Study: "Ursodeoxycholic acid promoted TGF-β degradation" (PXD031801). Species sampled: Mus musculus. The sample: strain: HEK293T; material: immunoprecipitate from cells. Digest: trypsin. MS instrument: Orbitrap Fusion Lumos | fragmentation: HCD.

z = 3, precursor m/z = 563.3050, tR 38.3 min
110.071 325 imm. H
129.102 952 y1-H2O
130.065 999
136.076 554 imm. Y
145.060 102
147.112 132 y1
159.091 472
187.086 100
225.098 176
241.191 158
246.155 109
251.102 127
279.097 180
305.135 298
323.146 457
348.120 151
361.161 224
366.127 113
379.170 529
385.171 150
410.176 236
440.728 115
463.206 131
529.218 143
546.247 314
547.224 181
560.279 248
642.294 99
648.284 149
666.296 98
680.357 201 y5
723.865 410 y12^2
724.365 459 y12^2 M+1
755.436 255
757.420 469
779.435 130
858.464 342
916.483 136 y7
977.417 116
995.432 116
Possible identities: {"LKSSVEQHVELYQK": "90%"}
Modified residues: none
Chemical formula: C75H122N20O24
Error: -0.5 ppm
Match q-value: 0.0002
From protein: Transforming growth factor beta-1 proprotein (Tgfb1, P04202)
Residues: 160-173
Species: Mus musculus
Precursor neutral mass: 1686.893 Da